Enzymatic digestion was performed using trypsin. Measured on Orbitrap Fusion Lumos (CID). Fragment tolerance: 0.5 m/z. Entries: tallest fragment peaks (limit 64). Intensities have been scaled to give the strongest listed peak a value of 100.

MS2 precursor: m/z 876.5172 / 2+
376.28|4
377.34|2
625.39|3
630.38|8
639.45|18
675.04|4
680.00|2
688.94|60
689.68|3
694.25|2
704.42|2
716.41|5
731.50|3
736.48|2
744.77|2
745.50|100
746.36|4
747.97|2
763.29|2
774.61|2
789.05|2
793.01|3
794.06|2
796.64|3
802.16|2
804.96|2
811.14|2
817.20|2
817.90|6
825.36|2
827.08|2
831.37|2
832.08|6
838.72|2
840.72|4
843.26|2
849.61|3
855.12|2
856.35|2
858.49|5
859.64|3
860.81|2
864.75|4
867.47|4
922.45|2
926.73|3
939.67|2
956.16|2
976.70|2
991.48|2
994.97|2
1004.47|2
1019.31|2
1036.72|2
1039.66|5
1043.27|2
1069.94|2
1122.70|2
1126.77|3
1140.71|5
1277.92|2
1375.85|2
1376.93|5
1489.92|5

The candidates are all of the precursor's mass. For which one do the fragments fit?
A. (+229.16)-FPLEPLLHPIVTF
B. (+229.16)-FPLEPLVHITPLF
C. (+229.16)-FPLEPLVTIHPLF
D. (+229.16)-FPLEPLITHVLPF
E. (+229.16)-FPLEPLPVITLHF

Choice D, (+229.16)-FPLEPLITHVLPF. Ion matches (b and y): 10 for A, 11 for B, 12 for C, 16 for D and 10 for E.

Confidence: 0.99
Ion assignments: b11++ 745.50; b9++ 639.45; b8 1140.71; b10 1376.93; b4 716.41; b11 1489.92; b7 1039.66; y3 376.28; parent-H2O++ 867.47; y12 1375.85; y9 1036.72